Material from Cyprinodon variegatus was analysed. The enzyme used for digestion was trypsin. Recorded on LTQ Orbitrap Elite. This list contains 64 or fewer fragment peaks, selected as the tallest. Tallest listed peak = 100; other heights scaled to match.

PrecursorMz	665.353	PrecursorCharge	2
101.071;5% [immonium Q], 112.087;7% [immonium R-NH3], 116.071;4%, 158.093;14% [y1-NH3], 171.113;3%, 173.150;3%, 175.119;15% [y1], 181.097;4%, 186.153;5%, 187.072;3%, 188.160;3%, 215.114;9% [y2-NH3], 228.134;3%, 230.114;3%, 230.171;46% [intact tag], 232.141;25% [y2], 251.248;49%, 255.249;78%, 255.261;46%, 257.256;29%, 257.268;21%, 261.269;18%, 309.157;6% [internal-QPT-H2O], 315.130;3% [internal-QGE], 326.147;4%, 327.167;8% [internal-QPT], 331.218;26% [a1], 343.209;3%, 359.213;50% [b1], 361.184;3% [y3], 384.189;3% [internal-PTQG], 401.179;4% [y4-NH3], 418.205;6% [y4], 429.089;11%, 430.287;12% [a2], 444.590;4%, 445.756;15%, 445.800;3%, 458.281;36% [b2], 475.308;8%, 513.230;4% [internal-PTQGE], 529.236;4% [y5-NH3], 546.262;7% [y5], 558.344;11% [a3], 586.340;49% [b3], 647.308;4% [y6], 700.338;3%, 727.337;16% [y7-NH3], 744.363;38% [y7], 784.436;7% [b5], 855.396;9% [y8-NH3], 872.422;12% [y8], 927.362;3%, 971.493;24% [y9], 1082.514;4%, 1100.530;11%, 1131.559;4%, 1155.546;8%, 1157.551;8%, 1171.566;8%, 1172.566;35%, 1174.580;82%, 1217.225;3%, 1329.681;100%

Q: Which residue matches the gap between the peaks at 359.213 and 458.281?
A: Observed difference: 99.068. Matching residue: valine (V). Residue mass: 99.068.

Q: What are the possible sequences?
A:
- [TMT6plex]-EVQPTQGEGR (0.99)